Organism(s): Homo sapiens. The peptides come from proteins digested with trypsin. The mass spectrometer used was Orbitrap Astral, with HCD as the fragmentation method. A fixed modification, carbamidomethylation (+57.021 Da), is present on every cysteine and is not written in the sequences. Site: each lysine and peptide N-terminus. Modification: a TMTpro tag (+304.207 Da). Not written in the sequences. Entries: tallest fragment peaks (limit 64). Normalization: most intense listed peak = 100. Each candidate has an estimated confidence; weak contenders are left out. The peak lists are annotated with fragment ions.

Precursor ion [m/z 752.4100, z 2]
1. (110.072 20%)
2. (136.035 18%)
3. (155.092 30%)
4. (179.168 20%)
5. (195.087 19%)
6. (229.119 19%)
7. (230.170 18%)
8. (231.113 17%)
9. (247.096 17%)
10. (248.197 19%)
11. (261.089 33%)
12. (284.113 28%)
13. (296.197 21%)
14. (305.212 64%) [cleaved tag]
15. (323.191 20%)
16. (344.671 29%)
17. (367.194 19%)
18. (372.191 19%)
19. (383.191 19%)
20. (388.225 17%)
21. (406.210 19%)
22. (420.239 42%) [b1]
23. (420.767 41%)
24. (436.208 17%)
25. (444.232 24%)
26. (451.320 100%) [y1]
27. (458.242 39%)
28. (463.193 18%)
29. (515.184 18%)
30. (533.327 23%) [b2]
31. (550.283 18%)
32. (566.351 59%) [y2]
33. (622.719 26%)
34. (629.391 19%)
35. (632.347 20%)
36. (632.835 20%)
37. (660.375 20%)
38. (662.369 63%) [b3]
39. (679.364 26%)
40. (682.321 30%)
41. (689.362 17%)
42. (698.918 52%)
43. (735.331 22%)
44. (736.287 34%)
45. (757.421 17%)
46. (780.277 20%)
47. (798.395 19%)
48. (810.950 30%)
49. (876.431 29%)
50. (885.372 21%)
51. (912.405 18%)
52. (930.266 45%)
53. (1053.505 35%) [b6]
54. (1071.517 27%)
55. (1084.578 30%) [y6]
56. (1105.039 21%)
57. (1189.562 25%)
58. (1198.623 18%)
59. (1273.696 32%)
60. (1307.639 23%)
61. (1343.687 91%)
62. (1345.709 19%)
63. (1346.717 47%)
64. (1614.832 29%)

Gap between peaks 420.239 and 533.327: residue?
For a gap of 113.088, the match is leucine or isoleucine (L/I), with residue mass 113.084.

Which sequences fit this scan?
DIEFEDK
Est. probability: 98%
Runners-up: none close

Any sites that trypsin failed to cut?
Count: 0.

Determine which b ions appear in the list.
b1, b2, b3 and b6.